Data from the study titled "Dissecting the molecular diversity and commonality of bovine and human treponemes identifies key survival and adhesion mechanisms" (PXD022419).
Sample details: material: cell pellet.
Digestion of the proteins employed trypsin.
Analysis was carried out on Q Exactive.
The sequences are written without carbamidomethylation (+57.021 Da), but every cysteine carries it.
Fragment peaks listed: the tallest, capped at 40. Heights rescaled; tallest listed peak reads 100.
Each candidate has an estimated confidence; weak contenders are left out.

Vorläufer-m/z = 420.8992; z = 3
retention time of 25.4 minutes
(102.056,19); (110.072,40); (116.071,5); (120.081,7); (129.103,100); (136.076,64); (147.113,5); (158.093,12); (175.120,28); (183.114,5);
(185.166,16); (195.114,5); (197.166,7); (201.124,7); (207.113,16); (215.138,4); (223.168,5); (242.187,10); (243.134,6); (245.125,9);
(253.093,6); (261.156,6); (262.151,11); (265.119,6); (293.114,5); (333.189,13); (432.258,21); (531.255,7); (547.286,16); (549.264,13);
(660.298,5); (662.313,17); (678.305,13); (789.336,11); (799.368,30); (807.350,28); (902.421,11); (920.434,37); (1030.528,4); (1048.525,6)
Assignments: 175.120 (y1 +R), 262.151 (y2 +S), 333.189 (y3 +A), 549.264 (y5 +ES), 678.305 (y6 +E), 807.350 (y7 +E), 920.434 (y8 +I), 1048.525 (y9 +K), 158.093 (y1-NH3), 245.125 (y2-NH3), 531.255 (y5-H2O), 660.298 (y6-H2O), 789.336 (y7-H2O), 902.421 (y8-H2O), 185.166 (a2), 102.056 (immonium E)
ID: VLKIEEESASR
Confidence in the match: 0.99
Modified residues: none; Chemical formula: C53H93N15O20; Theoretical neutral mass: 1259.6721 Da; Precursor error: +2.9 ppm; Intensity explained: 37%; Bond coverage: 8 of 10; Protein match: Trk system potassium uptake protein TrkA (HMPREF9195_02003, A0AA87NKG9); Residues: 119-129; Order not fixed by the main ion series: V1-L2, E7-S8